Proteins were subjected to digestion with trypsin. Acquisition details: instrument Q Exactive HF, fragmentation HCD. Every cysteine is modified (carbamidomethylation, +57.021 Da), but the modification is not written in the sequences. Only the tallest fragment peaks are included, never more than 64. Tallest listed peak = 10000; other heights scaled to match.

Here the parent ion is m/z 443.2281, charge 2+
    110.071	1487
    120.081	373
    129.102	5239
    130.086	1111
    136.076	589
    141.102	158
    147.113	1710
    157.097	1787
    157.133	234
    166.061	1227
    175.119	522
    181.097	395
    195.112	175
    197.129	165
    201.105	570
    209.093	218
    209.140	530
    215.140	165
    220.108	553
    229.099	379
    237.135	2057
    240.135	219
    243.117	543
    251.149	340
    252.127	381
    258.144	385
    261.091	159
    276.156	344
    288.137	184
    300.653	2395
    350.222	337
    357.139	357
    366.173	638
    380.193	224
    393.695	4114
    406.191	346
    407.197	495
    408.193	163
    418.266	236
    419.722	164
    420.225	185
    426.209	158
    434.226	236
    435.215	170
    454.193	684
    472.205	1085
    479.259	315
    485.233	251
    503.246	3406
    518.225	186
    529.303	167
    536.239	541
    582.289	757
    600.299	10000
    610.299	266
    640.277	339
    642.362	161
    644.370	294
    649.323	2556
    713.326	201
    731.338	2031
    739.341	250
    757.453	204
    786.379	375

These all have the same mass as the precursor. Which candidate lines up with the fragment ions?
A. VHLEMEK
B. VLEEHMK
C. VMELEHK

It is A, VHLEMEK. Matching the b and y ions to the spectrum gives 13 for A, 4 for B and 4 for C.

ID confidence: very strong, 99%
Peaks accounted for:
mz,ion
110.07,Imm-H
129.10,y1-H2O
130.09,y1-NH3
147.11,y1
209.14,a2
237.14,b2
240.14,b4++
258.14,y2-H2O
276.16,y2
350.22,b3
380.19,internal-HLE
393.70,y6++
407.20,y3
434.23,prec-H2O++
479.26,b4
518.23,y4-H2O
536.24,y4
610.30,b5
649.32,y5
739.34,b6
786.38,y6
Likely co-fragmented peptide: GVMPPGSDK, charge 2, m/z 444.22; its peaks: b2 157.10, b3 288.14, y4 406.19, y5 503.25, y6 600.30, y7 731.34